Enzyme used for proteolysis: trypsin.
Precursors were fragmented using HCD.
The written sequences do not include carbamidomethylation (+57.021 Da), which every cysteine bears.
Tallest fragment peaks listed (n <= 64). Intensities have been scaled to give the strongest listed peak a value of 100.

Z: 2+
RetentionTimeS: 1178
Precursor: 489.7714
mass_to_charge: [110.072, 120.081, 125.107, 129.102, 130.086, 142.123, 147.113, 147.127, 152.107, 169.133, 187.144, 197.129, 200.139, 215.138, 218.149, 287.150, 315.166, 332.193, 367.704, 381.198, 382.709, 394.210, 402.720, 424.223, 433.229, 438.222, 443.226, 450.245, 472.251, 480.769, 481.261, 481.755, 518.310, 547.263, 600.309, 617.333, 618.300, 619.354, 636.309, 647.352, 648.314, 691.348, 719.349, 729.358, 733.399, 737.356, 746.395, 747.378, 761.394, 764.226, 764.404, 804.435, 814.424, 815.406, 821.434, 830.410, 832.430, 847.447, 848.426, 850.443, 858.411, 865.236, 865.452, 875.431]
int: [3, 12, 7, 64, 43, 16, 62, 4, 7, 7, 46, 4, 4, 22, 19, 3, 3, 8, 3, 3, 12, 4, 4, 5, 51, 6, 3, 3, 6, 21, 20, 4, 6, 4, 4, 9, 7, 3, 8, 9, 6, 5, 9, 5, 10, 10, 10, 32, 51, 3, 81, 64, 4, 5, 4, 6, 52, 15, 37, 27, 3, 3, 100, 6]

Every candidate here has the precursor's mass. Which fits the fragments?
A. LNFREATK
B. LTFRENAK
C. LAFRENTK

B

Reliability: 0.99
Peak annotations:
immonium F: 120.081
y1-H2O: 129.102
y1-NH3: 130.086
y1: 147.113
a2: 187.144
b2-H2O: 197.129
y2-H2O: 200.139
b2: 215.138
y2: 218.149
y3-NH3: 315.166
y3: 332.193
b6^2: 381.198
y6^2: 382.709
y7-H2O^2: 424.223
y7^2: 433.229
y4-H2O: 443.226
p-H2O^2: 480.769
p-NH3^2: 481.261
b4: 518.310
int FREN: 547.263
y5-NH3: 600.309
y5: 617.333
a5: 619.354
b5: 647.352
a6: 733.399
y6-H2O: 746.395
y6-NH3: 747.378
b6: 761.394
y6: 764.404
a7: 804.435
b7-H2O: 814.424
b7-NH3: 815.406
b7: 832.430
y7-H2O: 847.447
y7-NH3: 848.426
y7: 865.452